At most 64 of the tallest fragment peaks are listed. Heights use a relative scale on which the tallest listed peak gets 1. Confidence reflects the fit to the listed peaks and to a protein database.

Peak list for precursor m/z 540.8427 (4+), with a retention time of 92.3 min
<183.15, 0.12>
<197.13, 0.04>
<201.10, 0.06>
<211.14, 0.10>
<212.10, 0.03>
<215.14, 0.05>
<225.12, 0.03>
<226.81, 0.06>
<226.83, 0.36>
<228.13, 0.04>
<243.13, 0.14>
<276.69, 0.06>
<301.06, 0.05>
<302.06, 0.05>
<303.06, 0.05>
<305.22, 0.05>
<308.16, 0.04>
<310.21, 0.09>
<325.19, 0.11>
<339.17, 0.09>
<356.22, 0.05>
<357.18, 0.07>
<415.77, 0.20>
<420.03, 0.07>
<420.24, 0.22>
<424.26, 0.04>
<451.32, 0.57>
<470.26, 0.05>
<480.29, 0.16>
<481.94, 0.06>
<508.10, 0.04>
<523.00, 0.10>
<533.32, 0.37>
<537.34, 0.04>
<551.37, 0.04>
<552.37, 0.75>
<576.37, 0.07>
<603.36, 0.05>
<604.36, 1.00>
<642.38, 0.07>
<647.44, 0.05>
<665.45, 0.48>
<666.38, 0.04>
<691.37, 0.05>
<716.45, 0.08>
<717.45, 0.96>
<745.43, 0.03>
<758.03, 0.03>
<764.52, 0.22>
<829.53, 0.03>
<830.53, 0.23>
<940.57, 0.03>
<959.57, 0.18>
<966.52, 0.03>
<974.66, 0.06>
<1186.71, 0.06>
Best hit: (+304.21)-DLALIEINPLVITK(+304.21)
Certainty: 0.99
Other contenders: n/a
Mods: a TMTpro tag on the N-terminus and a TMTpro tag on K14
Calculated monoisotopic mass: 2159.3426 Da
Precursor mass error: -0.4 ppm
Intensity explained: 78%
Cleavages seen: 11 of 13
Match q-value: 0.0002
Peaks accounted for: y1 (451.32), y2 (552.37), y2^2 (276.69), y3 (665.45), y4 (764.52), y6 (974.66), b1 (420.24), b2 (533.32), b3 (604.36), b4 (717.45), b5 (830.53), b6 (959.57), b8 (1186.71), y3-18 (647.44), a3 (576.37), int PL-28 (183.15), int IT-18 (197.13), int PL (211.14), int NP (212.10), int IT (215.14), int IE-18 (225.12), int IN (228.13), int IE (243.13), int PLV (310.21), int INP (325.19), int EIN-18 (339.17), int LIE (356.22), int EIN (357.18), int NPLV (424.26), int IEIN (470.26), intact tag (305.22)

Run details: Protein digestion was performed with trypsin. Run on Orbitrap Fusion Lumos.